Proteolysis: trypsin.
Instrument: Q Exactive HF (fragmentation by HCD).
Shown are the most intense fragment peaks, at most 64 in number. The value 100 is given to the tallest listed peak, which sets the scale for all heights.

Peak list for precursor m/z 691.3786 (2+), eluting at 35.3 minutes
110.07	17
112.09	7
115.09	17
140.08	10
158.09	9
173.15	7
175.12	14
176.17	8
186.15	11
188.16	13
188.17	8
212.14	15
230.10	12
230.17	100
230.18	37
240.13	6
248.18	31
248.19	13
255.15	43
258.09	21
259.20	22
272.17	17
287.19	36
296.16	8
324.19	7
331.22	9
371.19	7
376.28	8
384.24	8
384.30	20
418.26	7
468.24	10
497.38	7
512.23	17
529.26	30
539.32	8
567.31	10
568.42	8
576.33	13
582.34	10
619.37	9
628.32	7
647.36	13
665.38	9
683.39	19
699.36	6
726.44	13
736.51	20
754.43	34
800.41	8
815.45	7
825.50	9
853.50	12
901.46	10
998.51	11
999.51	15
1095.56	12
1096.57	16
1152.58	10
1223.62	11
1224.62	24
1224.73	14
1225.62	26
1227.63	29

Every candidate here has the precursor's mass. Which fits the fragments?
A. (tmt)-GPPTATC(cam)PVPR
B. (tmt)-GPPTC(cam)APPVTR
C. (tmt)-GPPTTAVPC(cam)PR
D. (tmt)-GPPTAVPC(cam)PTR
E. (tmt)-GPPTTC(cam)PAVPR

Candidate C: (tmt)-GPPTTAVPC(cam)PR. Per candidate, the matched b and y ions number 11 for A, 8 for B, 15 for C, 8 for D and 11 for E.

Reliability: 99%
Identified fragments:
  112.09 R-NH3 immonium
  158.09 y1-NH3
  175.12 y1
  230.17 cleaved tag
  255.15 y2-NH3
  259.20 a1
  272.17 y2
  287.19 b1
  296.16 PPT internal
  371.19 PTTA internal
  384.24 b2
  468.24 PPTTA internal
  512.23 y4-NH3
  529.26 y4
  567.31 PPTTAV internal
  582.34 b4
  628.32 y5
  665.38 b5-H2O
  683.39 b5
  699.36 y6
  726.44 a6
  754.43 b6
  800.41 y7
  825.50 a7
  853.50 b7
  901.46 y8
  998.51 y9
  1095.56 y10
  1096.57 y10 iso1